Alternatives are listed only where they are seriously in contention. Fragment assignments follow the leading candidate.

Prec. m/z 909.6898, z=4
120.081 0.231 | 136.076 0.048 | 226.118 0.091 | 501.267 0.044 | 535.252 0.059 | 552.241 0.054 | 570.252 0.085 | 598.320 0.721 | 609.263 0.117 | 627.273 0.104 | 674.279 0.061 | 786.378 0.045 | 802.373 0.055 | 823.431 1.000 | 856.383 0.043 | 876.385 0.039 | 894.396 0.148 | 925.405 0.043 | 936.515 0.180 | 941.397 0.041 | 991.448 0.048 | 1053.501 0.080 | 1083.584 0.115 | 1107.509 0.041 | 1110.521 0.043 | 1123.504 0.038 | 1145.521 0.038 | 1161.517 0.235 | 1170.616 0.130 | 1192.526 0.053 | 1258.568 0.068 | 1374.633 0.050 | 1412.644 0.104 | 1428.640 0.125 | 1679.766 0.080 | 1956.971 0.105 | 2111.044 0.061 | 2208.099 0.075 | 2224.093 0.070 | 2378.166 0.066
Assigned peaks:
501.267  y4
598.320  y5 +P
823.431  y7 +PQ
936.515  y8 +L
1083.584  y9 +F
1170.616  y10 +S
1956.971  y18
2111.044  y20 +PG
2208.099  y21 +P
2378.166  y23 +P[+15.9949]G
570.252  b7
627.273  b8 +G
894.396  b11 +PP[+15.9949]G
991.448  b12 +P
1161.517  b14 +P[+15.9949]G
1258.568  b15 +P
1428.640  b17 +P[+15.9949]G
1679.766  b20 +PPG
552.241  b7-18
609.263  b8-18
876.385  b11-18
226.118  int PQ
535.252  int PP[+15.9949]GPP[+15.9949]G
120.081  imm. F
136.076  imm. Y
Peptide matches:
#1 TGDAGPAGPP[+15.9949]GPP[+15.9949]GPP[+15.9949]GPPGPPSGGYDLSFLPQPPQEK (confidence 30%)
#2 TGDAGPAGPP[+15.9949]GPP[+15.9949]GPPGPP[+15.9949]GPPSGGYDLSFLPQPPQEK (confidence 5%)
Precursor neutral mass: 3634.730 Da

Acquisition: Recorded for this sample: material: bone; setting: modern reference specimen. Digest: trypsin. Data were collected on Orbitrap Exploris 480.